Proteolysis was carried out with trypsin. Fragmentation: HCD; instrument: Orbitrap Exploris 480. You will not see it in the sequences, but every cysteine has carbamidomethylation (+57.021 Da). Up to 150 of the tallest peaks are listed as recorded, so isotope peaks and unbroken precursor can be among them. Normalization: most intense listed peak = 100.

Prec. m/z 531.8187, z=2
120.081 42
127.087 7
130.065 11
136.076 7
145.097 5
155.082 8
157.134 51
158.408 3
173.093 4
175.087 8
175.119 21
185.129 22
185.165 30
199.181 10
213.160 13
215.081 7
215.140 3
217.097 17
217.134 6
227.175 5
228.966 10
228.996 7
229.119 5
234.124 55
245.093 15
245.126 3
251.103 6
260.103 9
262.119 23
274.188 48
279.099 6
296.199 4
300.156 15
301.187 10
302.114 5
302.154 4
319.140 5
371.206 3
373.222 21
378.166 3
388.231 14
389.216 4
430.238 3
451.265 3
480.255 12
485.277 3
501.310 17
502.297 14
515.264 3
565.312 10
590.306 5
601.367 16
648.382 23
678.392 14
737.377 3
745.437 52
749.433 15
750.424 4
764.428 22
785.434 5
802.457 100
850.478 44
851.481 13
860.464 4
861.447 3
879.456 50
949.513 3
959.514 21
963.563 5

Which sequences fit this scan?
VLTALNYLR
Probability correct: 99%

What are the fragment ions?
immonium Y at 136.076, y1+ at 175.119, a2+ at 185.165, b2+ at 213.160, b3-H2O+ at 296.199, y3+ at 451.265, y4+ at 565.312, y5+ at 678.392, y6+ at 749.433, y7+ at 850.478, y7+ M+1 at 851.481, y8+ at 963.563
Further peaks fit a co-eluting peptide: NFGPFINVR (2+), giving b2+ at 262.119, y2+ at 274.188, b3+ at 319.140, y3+ at 388.231, y5+ at 648.382, y6+ at 745.437, y7+ at 802.457